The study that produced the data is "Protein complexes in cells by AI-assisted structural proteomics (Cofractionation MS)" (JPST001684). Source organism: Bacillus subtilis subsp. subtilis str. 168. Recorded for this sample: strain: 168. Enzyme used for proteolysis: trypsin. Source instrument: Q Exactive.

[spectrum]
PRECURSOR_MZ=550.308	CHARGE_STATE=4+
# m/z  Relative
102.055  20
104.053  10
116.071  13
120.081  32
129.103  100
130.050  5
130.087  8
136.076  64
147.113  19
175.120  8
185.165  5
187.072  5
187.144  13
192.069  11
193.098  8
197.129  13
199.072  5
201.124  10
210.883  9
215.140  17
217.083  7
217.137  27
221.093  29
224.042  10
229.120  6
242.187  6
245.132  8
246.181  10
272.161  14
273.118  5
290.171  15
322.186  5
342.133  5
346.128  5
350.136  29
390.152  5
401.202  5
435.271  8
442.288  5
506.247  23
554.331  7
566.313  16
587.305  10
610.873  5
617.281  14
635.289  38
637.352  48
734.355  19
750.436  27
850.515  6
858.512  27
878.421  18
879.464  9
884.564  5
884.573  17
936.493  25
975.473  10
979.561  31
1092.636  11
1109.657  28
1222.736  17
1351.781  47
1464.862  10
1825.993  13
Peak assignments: y1 +K 147.113, y2 +E(me) 290.171, y4 +SE 506.247, y5 +E 635.289, y6 +V 734.355, y16 1825.993, b2 +ML 245.132, b10 1109.657, b11 +I 1222.736, b12 +E 1351.781, b13 +L 1464.862, y1-H2O 129.103, y1-NH3 130.087, y2-H2O 272.161, y3-H2O 401.202, y5-H2O 617.281, a2 217.137, imm(E) 102.055, imm(M) 104.053
Proposed sequence: MLKPLGDRVVIELVESEE(me)K
ID confidence: 90%
Runners-up: n/a
Modified residues: methylation on E18; Theoretical neutral mass: 2197.2028 Da; Intensity explained: 41%; Bonds covered: 10 of 18; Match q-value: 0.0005; From protein: Co-chaperonin GroES (groES, P28599); Location: 1-19; Organism: Bacillus subtilis; Order taken from the database: M1-L2, P4-V10, S16-E17